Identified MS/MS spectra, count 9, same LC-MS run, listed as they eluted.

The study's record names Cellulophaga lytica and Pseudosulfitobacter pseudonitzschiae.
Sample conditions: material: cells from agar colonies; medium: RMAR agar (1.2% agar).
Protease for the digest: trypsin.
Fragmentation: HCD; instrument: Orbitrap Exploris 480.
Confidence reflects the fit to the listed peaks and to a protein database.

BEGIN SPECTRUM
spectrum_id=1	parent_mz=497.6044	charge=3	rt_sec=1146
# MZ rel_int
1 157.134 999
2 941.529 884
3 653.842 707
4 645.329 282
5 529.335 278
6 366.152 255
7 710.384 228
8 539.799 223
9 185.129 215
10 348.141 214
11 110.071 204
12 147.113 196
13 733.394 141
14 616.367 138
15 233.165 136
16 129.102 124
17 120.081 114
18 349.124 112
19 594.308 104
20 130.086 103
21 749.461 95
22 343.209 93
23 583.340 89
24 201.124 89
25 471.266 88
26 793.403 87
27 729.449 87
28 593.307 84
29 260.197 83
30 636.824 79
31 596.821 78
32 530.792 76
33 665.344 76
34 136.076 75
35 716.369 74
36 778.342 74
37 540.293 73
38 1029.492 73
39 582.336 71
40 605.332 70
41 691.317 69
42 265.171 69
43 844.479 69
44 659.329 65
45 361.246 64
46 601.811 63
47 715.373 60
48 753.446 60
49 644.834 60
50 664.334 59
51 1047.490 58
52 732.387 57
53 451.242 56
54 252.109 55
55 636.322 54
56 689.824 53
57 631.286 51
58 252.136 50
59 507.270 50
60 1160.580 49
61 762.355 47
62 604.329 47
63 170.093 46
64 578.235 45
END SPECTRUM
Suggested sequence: ALNNHPDISPATIK
Confidence in the match: almost certain, 99%
Other candidates: none
Chemical formula: C65H107N19O21; Matched intensity: 67%
Explained peaks: y1 +K at 147.113, y2 +I at 260.197, y3 +T at 361.246, y5 +PA at 529.335, y5 2+ at 265.171, y6 +S at 616.367, y7 +I at 729.449, y8 +D at 844.479, y9 +P at 941.529, y9 2+ at 471.266, y10 2+ +H at 539.799, y11 2+ +N at 596.821, y12 2+ +N at 653.842, y13 2+ +L at 710.384, b2 +AL at 185.129, b7 at 762.355, y1-H2O at 129.102, y1-NH3 at 130.086, y10-H2O 2+ at 530.792, y12-H2O 2+ at 644.834, y12-NH3 2+ at 645.329, b13-NH3 2+ at 664.334, a2 at 157.134, internal IS at 201.124, internal NH at 252.109, internal NNH at 366.152, Imm-H at 110.071

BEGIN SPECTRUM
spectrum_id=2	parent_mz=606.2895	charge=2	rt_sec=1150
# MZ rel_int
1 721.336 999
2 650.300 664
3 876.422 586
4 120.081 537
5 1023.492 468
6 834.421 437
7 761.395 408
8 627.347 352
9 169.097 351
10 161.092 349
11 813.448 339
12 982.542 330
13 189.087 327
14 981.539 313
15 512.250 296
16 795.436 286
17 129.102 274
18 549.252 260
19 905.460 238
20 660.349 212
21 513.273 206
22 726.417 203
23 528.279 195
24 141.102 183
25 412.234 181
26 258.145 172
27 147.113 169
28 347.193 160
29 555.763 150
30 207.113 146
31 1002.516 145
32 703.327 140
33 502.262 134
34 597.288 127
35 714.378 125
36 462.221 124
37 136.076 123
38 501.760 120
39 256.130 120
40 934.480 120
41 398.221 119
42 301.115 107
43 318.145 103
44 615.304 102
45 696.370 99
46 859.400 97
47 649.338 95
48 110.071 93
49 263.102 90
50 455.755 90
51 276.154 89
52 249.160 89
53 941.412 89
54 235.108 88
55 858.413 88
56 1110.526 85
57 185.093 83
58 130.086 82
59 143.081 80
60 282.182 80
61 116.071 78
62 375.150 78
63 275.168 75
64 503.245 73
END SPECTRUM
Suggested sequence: TSFDTFTHQK
Confidence in the match: almost certain, 99%
Other candidates: none
Chemical formula: C54H78N14O18; Matched intensity: 39%
Explained peaks: y1 +K at 147.113, y2 +Q at 275.168, y3 +H at 412.234, y4 +T at 513.273, y5 +F at 660.349, y6 +T at 761.395, y7 +D at 876.422, y8 +F at 1023.492, y8 2+ at 512.250, y9 +S at 1110.526, y9 2+ at 555.763, b2 +TS at 189.087, y1-H2O at 129.102, y1-NH3 at 130.086, y2-NH3 at 258.145, y7-H2O at 858.413, y7-NH3 at 859.400, y8-H2O 2+ at 503.245, b3-H2O at 318.145, a2 at 161.092, p-H2O 2+ at 597.288, Imm-H at 110.071, Imm-F at 120.081
Likely co-fragmented peptide: NGEKVVVSPAIATSDAEK (3+), giving y2 at 276.154, b3 at 301.115, y3 at 347.193, y4 at 462.221, b5 at 528.279, y5 at 549.252, b6 at 627.347, y6 at 650.300, y7 at 721.336, b7 at 726.417, b8 at 813.448, y8 at 834.421, y9 at 905.460, b10 at 981.539, y10 at 1002.516

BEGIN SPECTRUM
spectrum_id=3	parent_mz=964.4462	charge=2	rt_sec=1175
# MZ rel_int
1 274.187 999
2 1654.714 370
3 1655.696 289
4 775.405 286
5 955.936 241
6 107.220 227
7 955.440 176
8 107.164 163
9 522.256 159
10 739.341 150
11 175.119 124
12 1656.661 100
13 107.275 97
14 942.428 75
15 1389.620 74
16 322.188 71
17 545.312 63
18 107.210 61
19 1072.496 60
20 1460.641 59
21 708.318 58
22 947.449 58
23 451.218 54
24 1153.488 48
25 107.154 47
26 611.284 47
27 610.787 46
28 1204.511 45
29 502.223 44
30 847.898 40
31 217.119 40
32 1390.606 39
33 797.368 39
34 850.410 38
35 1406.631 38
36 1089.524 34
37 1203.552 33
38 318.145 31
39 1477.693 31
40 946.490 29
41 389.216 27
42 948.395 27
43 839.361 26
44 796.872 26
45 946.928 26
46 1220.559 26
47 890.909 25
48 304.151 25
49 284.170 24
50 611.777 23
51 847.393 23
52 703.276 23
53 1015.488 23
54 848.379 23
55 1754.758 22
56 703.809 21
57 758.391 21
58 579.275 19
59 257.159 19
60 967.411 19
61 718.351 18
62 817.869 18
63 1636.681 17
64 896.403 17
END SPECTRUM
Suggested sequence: FSTVAGEM(+15.99)GAADTERDVR
Confidence in the match: almost certain, 99%
Other candidates: none
Chemical formula: C78H126N24O31S; Matched intensity: 53%
Explained peaks: y1 +R at 175.119, y2 +V at 274.187, y3 +D at 389.216, y4 +R at 545.312, y6 +TE at 775.405, y10 at 1089.524, y15 2+ at 796.872, y16 2+ +T at 847.393, y17 2+ +S at 890.909, b8 at 839.361, b10 +GA at 967.411, b12 +AD at 1153.488, b16 at 1654.714, y2-NH3 at 257.159, y9-NH3 at 1015.488, y10-NH3 at 1072.496, b3-H2O at 318.145, b16-H2O at 1636.681, p-H2O 2+ at 955.440, p-NH3 2+ at 955.936, internal DTER at 502.223, y15 2+ 13C at 797.368, y16 2+ 13C at 847.898

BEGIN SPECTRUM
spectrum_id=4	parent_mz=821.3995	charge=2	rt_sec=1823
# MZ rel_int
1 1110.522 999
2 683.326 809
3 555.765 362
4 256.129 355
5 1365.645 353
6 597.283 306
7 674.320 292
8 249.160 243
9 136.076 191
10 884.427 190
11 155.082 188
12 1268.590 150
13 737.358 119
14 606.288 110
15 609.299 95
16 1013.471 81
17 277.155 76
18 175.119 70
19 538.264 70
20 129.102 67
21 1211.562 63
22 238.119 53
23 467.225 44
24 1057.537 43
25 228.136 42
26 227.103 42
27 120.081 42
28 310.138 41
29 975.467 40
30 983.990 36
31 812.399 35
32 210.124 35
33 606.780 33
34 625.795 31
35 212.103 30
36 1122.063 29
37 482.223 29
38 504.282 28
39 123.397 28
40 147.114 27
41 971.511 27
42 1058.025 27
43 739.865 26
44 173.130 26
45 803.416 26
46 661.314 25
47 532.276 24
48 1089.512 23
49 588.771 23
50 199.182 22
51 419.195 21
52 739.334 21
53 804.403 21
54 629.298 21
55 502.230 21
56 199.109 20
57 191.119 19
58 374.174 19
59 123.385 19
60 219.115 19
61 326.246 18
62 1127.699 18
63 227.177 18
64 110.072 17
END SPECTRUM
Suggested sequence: YLPGTPEFQAAYER
Confidence in the match: almost certain, 99%
Other candidates: none
Chemical formula: C76H108N18O23; Matched intensity: 86%
Explained peaks: y1 +R at 175.119, y3 +YE at 467.225, y4 +A at 538.264, y5 +A at 609.299, y6 +Q at 737.358, y7 +F at 884.427, y8 +E at 1013.471, y9 +P at 1110.522, y9 2+ at 555.765, y10 +T at 1211.562, y10 2+ at 606.288, y11 +G at 1268.590, y12 +P at 1365.645, y12 2+ at 683.326, y13 2+ +L at 739.865, b2 +YL at 277.155, b5 +PGT at 532.276, y10-H2O 2+ at 597.283, y11-H2O 2+ at 625.795, y12-H2O 2+ at 674.320, a2 at 249.160, a5 at 504.282, p-H2O 2+ at 812.399, internal PG at 155.082, internal TP at 199.109, internal PE at 227.103, internal PGT-H2O at 238.119, internal PGT at 256.129, internal PGTPE at 482.223, internal PEFQ at 502.230, Imm-F at 120.081, Imm-Y at 136.076

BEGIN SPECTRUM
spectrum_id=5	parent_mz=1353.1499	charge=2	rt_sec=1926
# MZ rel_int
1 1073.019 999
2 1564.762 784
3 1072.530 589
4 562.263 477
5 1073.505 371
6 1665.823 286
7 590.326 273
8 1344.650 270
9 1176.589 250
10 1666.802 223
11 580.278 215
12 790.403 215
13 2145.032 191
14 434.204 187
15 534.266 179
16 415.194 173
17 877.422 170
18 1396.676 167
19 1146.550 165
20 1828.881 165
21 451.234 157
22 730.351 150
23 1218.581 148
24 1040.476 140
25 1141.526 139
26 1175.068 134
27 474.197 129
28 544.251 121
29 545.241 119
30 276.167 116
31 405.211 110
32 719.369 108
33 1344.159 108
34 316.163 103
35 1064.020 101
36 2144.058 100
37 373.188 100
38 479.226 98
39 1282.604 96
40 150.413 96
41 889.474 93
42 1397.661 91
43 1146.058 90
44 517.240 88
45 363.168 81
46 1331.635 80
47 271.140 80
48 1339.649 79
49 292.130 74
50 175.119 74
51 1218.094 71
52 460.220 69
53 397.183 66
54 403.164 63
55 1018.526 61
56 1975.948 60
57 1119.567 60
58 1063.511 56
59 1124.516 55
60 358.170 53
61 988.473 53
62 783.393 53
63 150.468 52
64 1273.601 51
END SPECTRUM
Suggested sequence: AAQSGFPAFYTPAGYGTEVAEGKETR
Confidence in the match: almost certain, 99%
Other candidates: none
Chemical formula: C121H177N31O40; Matched intensity: 68%
Explained peaks: y1 +R at 175.119, y2 +T at 276.167, y3 +E at 405.211, y5 +GK at 590.326, y6 +E at 719.369, y7 +A at 790.403, y8 +V at 889.474, y9 +E at 1018.526, y10 +T at 1119.567, y11 +G at 1176.589, y12 +Y at 1339.649, y13 +G at 1396.676, y15 +PA at 1564.762, y16 +T at 1665.823, y17 +Y at 1828.881, y18 +F at 1975.948, y18 2+ at 988.473, y20 +PA at 2144.058, y20 2+ at 1072.530, y21 2+ +F at 1146.058, y23 2+ +SG at 1218.094, b3 +AAQ at 271.140, b4 +S at 358.170, b5 +G at 415.194, b6 +F at 562.263, b8 +PA at 730.351, b9 +F at 877.422, b10 +Y at 1040.476, b11 +T at 1141.526, y20-H2O 2+ at 1063.511, y20-NH3 2+ at 1064.020, y24-NH3 2+ at 1273.601, b5-H2O at 397.183, b6-H2O at 544.251, b6-NH3 at 545.241, b11-NH3 at 1124.516, a6 at 534.266, p-H2O 2+ at 1344.159, p-NH3 2+ at 1344.650, internal SGF at 292.130, internal FPA at 316.163, internal GFPA at 373.188, internal PAFY at 479.226, internal PAFYT at 580.278, y21 2+ 13C at 1146.550

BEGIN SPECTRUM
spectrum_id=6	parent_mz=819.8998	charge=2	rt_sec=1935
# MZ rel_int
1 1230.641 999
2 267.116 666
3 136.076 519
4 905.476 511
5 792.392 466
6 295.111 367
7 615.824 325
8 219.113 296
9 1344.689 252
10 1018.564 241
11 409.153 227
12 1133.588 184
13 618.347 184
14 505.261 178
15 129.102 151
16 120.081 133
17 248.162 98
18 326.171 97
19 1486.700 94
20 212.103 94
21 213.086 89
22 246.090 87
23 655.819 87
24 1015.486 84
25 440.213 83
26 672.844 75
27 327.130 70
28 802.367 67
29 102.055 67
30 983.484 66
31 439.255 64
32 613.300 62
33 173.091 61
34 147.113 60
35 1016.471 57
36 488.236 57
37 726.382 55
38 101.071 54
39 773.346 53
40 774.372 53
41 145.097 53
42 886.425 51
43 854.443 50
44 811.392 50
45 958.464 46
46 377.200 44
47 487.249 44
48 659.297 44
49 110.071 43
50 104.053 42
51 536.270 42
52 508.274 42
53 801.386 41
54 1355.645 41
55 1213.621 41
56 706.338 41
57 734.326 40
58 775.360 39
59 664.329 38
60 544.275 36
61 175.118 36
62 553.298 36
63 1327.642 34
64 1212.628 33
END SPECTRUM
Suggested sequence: YMNPDILC[+71.0371]IQETK
Confidence in the match: highly likely, 90%
Other candidates: none
Explained peaks: y1 +K at 147.113, y2 +T at 248.162, y3 +E at 377.200, y4 +Q at 505.261, y5 +I at 618.347, y6 +C[+71.0371] at 792.392, y7 +L at 905.476, y8 +I at 1018.564, y9 +D at 1133.588, y10 +P at 1230.641, y10 2+ at 615.824, y11 +N at 1344.689, y11 2+ at 672.844, b2 +YM at 295.111, b3 +N at 409.153, y1-H2O at 129.102, y4-H2O at 487.249, y4-NH3 at 488.236, y6-NH3 at 775.360, y10-H2O at 1212.628, y10-NH3 at 1213.621, y11-NH3 2+ at 664.329, a2 at 267.116, p-NH3 2+ at 811.392, internal NP at 212.103, internal PD at 213.086, internal MN at 246.090, internal PDI at 326.171, internal NPD at 327.130, internal PDIL at 439.255, internal NPDI at 440.213, internal PDILC[+71.0371] at 613.300, internal PDILC[+71.0371]I at 726.382, Imm-Q at 101.071, Imm-E at 102.055, Imm-M at 104.053, Imm-Y at 136.076

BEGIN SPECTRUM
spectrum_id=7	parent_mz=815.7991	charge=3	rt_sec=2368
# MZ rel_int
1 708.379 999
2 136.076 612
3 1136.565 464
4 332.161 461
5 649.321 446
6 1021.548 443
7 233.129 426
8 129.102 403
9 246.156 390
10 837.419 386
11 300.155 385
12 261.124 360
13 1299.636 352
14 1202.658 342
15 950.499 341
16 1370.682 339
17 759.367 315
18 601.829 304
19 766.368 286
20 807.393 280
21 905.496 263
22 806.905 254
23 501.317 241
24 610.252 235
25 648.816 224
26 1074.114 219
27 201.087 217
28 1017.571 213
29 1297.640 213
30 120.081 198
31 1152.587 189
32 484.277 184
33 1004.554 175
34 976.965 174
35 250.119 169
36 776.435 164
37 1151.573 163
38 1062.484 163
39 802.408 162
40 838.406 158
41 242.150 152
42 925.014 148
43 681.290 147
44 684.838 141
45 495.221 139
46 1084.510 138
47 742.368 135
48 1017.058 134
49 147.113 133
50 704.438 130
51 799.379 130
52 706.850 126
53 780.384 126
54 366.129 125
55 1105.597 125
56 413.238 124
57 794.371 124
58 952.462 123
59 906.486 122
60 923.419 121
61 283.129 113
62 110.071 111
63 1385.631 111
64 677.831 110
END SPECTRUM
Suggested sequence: EAVLAIYKIELPTVEFQPTRK
Confidence in the match: almost certain, 99%
Other candidates: none
Chemical formula: C114H185N27O32; Matched intensity: 24%
Explained peaks: y1 +K at 147.113, y4 +PTR at 501.317, y6 +FQ at 776.435, y8 +VE at 1004.554, y9 +T at 1105.597, y10 +P at 1202.658, y10 2+ at 601.829, y15 2+ at 925.014, b2 +EA at 201.087, b3 +V at 300.155, b4 +L at 413.238, b5 +A at 484.277, y1-H2O at 129.102, Imm-F at 120.081, Imm-Y at 136.076

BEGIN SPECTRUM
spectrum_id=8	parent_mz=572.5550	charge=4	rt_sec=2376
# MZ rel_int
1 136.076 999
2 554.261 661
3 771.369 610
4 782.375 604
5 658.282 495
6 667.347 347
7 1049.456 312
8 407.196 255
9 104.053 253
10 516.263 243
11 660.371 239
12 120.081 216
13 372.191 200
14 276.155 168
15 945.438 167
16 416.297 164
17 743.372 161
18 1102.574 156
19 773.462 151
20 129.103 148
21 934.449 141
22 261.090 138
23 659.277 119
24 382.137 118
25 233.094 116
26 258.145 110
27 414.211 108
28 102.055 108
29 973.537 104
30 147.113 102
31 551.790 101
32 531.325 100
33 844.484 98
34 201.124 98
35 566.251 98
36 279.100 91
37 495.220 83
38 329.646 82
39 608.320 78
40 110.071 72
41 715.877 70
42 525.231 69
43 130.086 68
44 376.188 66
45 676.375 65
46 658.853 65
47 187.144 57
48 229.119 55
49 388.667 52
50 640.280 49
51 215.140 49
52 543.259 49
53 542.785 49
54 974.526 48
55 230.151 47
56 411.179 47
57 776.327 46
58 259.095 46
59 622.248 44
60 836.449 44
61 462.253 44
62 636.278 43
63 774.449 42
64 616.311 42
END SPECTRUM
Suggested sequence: MENKIQLNTIEEAIEDIRK
Confidence in the match: almost certain, 99%
Other candidates: none
Chemical formula: C97H167N27O34S; Matched intensity: 25%
Explained peaks: y1 +K at 147.113, y3 +IR at 416.297, y4 +D at 531.325, y5 +E at 660.371, y7 +AI at 844.484, y8 +E at 973.537, y9 +E at 1102.574, y9 2+ at 551.790, y11 2+ +TI at 658.853, y12 2+ +N at 715.877, y14 2+ +QL at 836.449, y17 3+ +NKI at 676.375, b2 +ME at 261.090, b5 +NKI at 616.311, y1-H2O at 129.103, y1-NH3 at 130.086, y9-H2O 2+ at 542.785, a2 at 233.094, internal ENK at 372.191, Imm-E at 102.055, Imm-M at 104.053

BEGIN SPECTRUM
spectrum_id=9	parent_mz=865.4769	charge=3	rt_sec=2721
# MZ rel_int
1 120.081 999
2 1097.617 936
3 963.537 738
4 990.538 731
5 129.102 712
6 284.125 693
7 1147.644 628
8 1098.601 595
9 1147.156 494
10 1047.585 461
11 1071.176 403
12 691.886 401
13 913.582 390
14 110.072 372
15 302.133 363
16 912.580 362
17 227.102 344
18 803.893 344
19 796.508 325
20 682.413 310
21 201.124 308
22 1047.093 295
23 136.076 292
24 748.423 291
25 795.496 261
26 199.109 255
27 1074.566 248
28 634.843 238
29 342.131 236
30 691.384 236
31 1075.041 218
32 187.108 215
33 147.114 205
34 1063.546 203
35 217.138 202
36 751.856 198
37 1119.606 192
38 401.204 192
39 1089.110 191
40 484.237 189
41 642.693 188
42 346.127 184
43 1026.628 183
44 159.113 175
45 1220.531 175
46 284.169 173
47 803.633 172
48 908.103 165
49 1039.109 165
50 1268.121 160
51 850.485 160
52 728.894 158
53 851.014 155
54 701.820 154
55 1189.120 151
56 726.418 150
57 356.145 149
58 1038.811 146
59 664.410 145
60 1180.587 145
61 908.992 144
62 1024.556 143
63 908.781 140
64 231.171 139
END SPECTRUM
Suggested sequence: DSVVTIYEDRLIANDLIFEKLK
Confidence in the match: highly likely, 90%
Other candidates: none
Chemical formula: C118H192N28O37; Matched intensity: 34%
Explained peaks: y1 +K at 147.114, y5 at 664.410, y16 2+ at 990.538, y17 2+ +I at 1047.093, y18 2+ +T at 1097.617, y19 2+ +V at 1147.156, b3 +DSV at 302.133, b4 +V at 401.204, y1-H2O at 129.102, y18-NH3 2+ at 1089.110, b3-H2O at 284.125, b5-H2O at 484.237, Imm-F at 120.081, Imm-Y at 136.076